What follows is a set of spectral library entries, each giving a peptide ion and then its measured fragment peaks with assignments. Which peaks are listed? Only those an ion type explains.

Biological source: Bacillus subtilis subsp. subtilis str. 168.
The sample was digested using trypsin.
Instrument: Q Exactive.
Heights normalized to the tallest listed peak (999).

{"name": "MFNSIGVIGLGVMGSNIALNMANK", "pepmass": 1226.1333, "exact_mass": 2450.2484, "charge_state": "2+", "mass_to_charge": [120.081, 129.102, 202.082, 228.135, 251.122, 261.156, 262.120, 270.182, 279.116, 315.167, 332.193, 393.160, 462.181, 463.238, 480.190, 575.266, 577.277, 633.275, 690.359, 731.350, 732.339, 749.366, 761.398, 845.426, 902.443, 1132.578, 1263.621, 1419.700, 1532.795, 1589.810, 1702.888, 1858.972], "height": [94, 91, 116, 62, 110, 98, 104, 85, 108, 106, 107, 118, 191, 67, 92, 118, 200, 51, 201, 61, 98, 90, 251, 63, 51, 330, 415, 590, 153, 999, 189, 319], "ann": ["imm F", "y1-18", "internal NS", "internal NI", "a2", "y2", "internal FN", "internal IGV", "b2", "y3-17", "y3", "b3", "b4-18", "y4", "b4", "b5-18", "y5", "b6-17", "y6", "b7-18", "b7-17", "b7", "y7", "b8-17", "b9-17", "y11", "y12", "y14", "y15", "y16", "y17", "y19"]}
Reliability: secure, 99%